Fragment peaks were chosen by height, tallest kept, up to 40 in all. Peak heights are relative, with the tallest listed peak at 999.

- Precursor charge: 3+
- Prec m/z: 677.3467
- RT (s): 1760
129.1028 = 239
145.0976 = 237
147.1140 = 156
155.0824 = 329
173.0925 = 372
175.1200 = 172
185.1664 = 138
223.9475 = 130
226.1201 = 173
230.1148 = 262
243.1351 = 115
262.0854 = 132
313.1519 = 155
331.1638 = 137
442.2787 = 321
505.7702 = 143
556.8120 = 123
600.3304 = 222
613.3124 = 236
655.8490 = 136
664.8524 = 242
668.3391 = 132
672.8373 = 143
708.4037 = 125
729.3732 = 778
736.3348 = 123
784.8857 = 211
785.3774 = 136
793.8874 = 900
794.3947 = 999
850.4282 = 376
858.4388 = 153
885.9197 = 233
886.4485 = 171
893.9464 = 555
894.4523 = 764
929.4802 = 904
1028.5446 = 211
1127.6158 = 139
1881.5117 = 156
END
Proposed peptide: ATASLEEESNDALSPAIRR
Assignment confidence: very strong, 99%
Alternatives: n/a
Precursor error: +5.2 ppm | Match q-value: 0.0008 | Measured neutral mass: 2029.018 Da | Residues the ladder does not order: A1-T2, N10-D11, A12-R18
Annotated peaks: {"a2+": 145.0976, "b2-H2O+": 155.0824, "b2+": 173.0925, "y1+": 175.1200, "b3-H2O+": 226.1201, "int(LE)": 243.1351, "b4-H2O+": 313.1519, "b4+": 331.1638, "y8++": 442.2787, "y10++": 556.8120, "y11++": 600.3304, "y12-H2O++": 655.8490, "y12++": 664.8524, "y13++": 729.3732, "y14-H2O++": 784.8857, "y14-NH3++": 785.3774, "y14++": 793.8874, "y14++ isotope": 794.3947, "y15++": 850.4282, "y16++": 893.9464, "y16++ isotope": 894.4523, "y17++": 929.4802}

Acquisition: The peptides come from proteins digested with trypsin. Note that the data were acquired on LTQ Orbitrap Elite with HCD fragmentation.